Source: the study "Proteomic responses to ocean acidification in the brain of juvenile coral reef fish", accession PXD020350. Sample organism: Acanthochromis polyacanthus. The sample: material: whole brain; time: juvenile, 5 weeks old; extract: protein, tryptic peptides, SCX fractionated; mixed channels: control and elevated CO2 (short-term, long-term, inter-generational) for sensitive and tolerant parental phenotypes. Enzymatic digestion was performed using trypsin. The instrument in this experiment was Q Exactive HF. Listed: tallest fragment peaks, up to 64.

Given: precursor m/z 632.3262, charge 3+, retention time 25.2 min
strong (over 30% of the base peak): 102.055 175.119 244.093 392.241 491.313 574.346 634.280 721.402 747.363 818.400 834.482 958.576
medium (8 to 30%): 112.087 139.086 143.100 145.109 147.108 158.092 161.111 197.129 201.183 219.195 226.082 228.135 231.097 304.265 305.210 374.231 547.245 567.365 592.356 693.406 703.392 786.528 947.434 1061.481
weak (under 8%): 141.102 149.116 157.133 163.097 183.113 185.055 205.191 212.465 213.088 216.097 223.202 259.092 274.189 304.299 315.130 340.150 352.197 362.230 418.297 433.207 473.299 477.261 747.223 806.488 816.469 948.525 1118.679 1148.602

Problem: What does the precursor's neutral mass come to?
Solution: 1893.957 Da, found by subtracting 1.00728 from the m/z and multiplying the difference by 3.

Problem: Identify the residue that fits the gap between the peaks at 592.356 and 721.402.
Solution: Subtraction gives 129.046, which matches the residue mass of glutamate (E) (129.043).

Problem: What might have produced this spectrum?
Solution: (+304.21)-SVTELNEALSNEER - 0.99

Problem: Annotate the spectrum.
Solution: 102.06: imm(E); 112.09: imm(R-NH3); 158.09: y1-NH3; 175.12: y1; 213.09: internal TE-H2O; 216.10: internal NE-CO; 226.08: internal NE-H2O; 228.14: internal LN; 231.10: internal TE; 244.09: internal NE; 259.09: internal EE; 305.21: tag ion; 315.13: internal NEA; 392.24: b1; 433.21: y3; 473.30: b2-H2O; 491.31: b2; 547.25: y4; 574.35: b3-H2O; 592.36: b3; 634.28: y5; 693.41: a4; 703.39: b4-H2O; 721.40: b4; 747.36: y6; 806.49: a5; 816.47: b5-H2O; 818.40: y7; 834.48: b5; 947.43: y8; 948.53: b6; 1061.48: y9; 1148.60: b8

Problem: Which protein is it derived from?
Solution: Tyrosine 3-monooxygenase/tryptophan 5-monooxygenase activation protein gamma (A0A3Q1FM47), residues 29 to 42 (shared; other genes: 1).

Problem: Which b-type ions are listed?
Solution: b1, b2, b3, b4, b5, b6 and b8.

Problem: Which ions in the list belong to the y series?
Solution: y1, y3, y4, y5, y6, y7, y8 and y9.